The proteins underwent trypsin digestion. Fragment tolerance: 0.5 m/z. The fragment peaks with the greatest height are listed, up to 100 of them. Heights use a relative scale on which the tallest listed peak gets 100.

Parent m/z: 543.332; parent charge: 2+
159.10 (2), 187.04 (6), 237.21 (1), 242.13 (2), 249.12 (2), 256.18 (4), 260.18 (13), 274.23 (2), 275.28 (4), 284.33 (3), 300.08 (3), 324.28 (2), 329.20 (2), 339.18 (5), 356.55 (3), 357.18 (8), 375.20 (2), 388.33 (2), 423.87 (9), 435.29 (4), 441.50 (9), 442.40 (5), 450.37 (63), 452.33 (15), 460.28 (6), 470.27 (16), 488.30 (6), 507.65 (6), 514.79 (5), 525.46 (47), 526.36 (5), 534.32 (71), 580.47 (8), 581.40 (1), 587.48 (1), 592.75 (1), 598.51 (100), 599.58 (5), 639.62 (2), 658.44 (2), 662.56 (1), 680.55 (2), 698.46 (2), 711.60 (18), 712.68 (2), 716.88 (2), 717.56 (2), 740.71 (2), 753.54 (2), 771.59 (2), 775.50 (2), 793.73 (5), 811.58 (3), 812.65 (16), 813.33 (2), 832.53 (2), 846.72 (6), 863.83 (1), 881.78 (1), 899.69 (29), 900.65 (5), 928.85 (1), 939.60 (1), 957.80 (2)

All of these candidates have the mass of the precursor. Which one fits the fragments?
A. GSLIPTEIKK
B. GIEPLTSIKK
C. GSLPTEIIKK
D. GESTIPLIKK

GESTIPLIKK, listed as D. Matches (b and y ions) = 7 for A, 8 for B, 7 for C and 18 for D.

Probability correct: 99%
Fragment ions:
- 187.04: b2
- 256.18: b3-H2O
- 274.23: b3
- 275.28: y2
- 357.18: b4-H2O
- 388.33: y3
- 441.50: y8-H2O(2+)
- 450.37: y8(2+)
- 460.28: a5
- 470.27: b5-H2O
- 488.30: b5
- 534.32: precursor-H2O(2+)
- 580.47: y5-H2O
- 581.40: y5-H2O isotope
- 598.51: y5
- 599.58: y5 isotope
- 680.55: b7-H2O
- 698.46: b7
- 711.60: y6
- 712.68: y6 isotope
- 811.58: b8
- 812.65: y7
- 899.69: y8
- 900.65: y8 isotope
- 939.60: b9